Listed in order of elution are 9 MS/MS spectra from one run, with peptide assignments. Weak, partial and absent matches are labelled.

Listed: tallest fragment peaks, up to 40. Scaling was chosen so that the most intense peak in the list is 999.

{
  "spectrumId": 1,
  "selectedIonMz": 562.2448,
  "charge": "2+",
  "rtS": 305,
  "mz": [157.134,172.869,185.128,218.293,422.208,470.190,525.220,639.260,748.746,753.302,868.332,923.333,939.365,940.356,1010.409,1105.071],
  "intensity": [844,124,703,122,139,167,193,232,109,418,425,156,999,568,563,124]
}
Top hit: LAADNNCC[Propionamide]TK
Chance of being right: 0.75
Fragment assignments: {"y8": 939.365, "a2": 157.134, "b2": 185.128, "y9": 1010.409, "y7": 868.332, "y6": 753.302, "y5": 639.260, "y4": 525.220, "y8^2+": 470.190, "y3": 422.208}

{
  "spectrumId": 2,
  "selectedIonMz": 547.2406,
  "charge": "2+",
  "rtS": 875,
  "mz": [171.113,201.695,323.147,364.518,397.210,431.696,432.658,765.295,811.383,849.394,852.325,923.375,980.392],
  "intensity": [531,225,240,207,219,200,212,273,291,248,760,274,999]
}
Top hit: LGASC[Propionamide]DWDR
Chance of being right: 0.70
Fragment assignments: {"y8": 980.392, "y6": 852.325, "b2": 171.113, "y7": 923.375, "y5": 765.295}

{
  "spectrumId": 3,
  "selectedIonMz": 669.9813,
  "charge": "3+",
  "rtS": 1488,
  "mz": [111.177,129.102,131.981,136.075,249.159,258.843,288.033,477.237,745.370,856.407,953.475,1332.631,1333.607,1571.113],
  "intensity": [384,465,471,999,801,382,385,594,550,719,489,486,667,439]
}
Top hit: IYGADGVDYTPE[Dehydrated]ADAEIAR
Chance of being right: 0.35
Fragment assignments: {"imm(Y)": 136.075, "a2": 249.159, "y8": 856.407, "y9^2+": 477.237, "y7": 745.370, "y9": 953.475, "y12": 1332.631}

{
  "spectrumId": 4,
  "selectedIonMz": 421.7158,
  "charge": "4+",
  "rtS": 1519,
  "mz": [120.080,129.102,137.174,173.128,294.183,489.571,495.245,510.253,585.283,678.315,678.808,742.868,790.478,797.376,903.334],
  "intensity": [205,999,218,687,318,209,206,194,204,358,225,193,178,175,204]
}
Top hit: SLKWDEKLC[Propionamide]SEFK
Chance of being right: 0.70
Fragment assignments: {"y1-H2O": 129.102, "a2": 173.128, "y10^2+": 678.315, "y2": 294.183, "y11^3+": 495.245, "imm(F)": 120.080, "y9^2+": 585.283, "y4": 510.253, "y6": 797.376}

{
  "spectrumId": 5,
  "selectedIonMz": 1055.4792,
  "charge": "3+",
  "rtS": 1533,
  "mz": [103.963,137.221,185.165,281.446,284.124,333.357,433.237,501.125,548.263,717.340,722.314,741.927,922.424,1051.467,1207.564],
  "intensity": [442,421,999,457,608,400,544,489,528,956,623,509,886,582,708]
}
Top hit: LVM[Oxidation]NLGYSHPVEMEDPEGVETVC[Propionamide]DGQTK
Chance of being right: 0.20
Runners-up: LVMNLGYSHPVEM[Oxidation]EDPEGVETVC[Propionamide]DGQTK (confidence 0.15)
Fragment assignments for the leading candidate: {"a2": 185.165, "y13^2+": 717.340, "y8": 922.424, "y11": 1207.564, "y6": 722.314, "internal-PEG": 284.124, "y9": 1051.467, "y4": 433.237, "y5": 548.263}

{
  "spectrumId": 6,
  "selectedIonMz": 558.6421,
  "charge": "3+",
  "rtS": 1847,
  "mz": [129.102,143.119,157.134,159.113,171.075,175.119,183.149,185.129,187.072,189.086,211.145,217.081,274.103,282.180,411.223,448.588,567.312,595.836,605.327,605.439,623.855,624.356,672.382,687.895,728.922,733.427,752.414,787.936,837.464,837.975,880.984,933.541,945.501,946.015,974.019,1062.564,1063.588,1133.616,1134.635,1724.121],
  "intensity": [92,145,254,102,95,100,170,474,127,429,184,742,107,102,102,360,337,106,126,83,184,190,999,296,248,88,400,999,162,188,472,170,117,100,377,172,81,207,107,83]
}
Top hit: SELPLAESLKDTITR isolated at M+1
Chance of being right: 0.99
Matched intensity: 46%
Bonds covered: 9 of 14
From protein: 2,3-bisphosphoglycerate-dependent phosphoglycerate mutase (gpmA, A0A4P9CF67)
Protein positions: 143-157
Fragment assignments: {"y12^2+": 672.382, "b2": 217.081, "a2": 189.086, "y12^3+": 448.588, "y10^2+": 567.312, "y13^2+": 728.922, "y10": 1133.616, "y11^2+ isotope": 624.356, "y11^2+": 623.855, "y9": 1062.564, "y8": 933.541, "y5": 605.327, "internal-PLA": 282.180, "internal-PLAE": 411.223, "y1": 175.119, "y6": 733.427}

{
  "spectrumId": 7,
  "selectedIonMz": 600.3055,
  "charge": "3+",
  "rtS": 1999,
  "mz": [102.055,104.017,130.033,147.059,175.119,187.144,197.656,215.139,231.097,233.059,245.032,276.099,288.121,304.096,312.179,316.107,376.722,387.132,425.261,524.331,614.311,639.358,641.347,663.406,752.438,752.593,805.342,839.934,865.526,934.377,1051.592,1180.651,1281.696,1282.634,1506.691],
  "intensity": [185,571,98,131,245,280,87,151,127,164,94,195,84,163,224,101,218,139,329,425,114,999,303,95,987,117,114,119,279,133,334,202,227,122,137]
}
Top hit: C[Propionamide]ETITEGEILDVIHR
Chance of being right: 0.70
Fragment assignments: {"y5": 639.358, "y6": 752.438, "y4": 524.331, "y9": 1051.592, "y3": 425.261, "y11^2+": 641.347, "internal-TI-CO": 187.144, "y7": 865.526, "y1": 175.119, "y11": 1281.696, "y2": 312.179, "y6^2+": 376.722, "y10": 1180.651, "a2": 276.099, "imm(E)": 102.055, "b2": 304.096, "internal-TI": 215.139, "b3-H2O": 387.132, "b8": 934.377, "a1": 147.059, "internal-ET": 231.097, "b7": 805.342, "internal-TEG": 288.121}

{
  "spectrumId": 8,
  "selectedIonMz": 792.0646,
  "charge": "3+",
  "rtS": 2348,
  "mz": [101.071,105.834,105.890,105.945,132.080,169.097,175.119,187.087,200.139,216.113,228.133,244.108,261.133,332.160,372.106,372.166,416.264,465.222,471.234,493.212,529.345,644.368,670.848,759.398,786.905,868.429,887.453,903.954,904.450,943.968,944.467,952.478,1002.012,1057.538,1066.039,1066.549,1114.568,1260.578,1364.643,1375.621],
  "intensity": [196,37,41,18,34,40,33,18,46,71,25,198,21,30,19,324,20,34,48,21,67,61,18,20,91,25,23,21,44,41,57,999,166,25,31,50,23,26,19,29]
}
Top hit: GWQVPAYPLPENLQDDIIQR + a sodium ion in place of a proton (+21.982 Da) (site open)
Chance of being right: 0.90
From protein: Glutamate decarboxylase (CPZ25_017700, A0A4P9CDW7)
Protein positions: 404-423
Fragment assignments: {"y16^2+": 952.478, "b3": 372.166, "b2": 244.108, "imm(Q)": 101.071, "y17^2+": 1002.012, "y13^2+": 786.905, "a2": 216.113, "y4": 529.345, "y5": 644.368, "y16-NH3^2+ isotope": 944.467, "y18^2+ isotope": 1066.549, "b4": 471.234, "internal-QV-CO": 200.139, "y15^2+ isotope": 904.450, "y16-NH3^2+": 943.968, "internal-PA": 169.097, "y1": 175.119, "y18^2+": 1066.039, "internal-PAY": 332.160, "y14^2+": 868.429, "internal-QV": 228.133, "y18-NH3^2+": 1057.538, "y7": 887.453, "y9": 1114.568, "y15^2+": 903.954, "y6": 759.398, "y3": 416.264}

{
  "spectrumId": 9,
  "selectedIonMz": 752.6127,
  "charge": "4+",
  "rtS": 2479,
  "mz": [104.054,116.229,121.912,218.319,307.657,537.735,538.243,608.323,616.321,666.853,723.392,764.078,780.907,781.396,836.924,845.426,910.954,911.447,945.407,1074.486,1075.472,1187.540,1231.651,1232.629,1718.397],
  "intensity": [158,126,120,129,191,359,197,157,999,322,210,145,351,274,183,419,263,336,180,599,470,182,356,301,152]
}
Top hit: LC[Propionamide]YSHAGAAEIMEDLTPENVDKFLNR
Chance of being right: 0.35
Fragment assignments: {"y10^2+": 616.321, "b10": 1074.486, "y14^2+": 845.426, "b10^2+": 537.735, "y10": 1231.651, "y13^2+": 780.907, "y11^2+": 666.853, "y15^2+": 910.954, "y12^2+": 723.392, "b4": 538.243, "y14-NH3^2+": 836.924, "b11": 1187.540, "b9": 945.407, "imm(M)": 104.054}

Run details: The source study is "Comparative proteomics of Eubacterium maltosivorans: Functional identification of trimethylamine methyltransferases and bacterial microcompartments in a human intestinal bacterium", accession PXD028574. Derived from Eubacterium maltosivorans. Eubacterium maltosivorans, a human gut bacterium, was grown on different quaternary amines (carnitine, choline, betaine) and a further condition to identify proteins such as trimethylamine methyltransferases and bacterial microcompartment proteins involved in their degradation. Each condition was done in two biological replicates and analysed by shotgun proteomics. Experimental condition: material: cells; medium: basal medium with 2.5 g/L peptone and 2.5 g/L yeast extract; time: late exponential phase. Cleaved with trypsin. Acquired on Orbitrap Exploris 480 with HCD.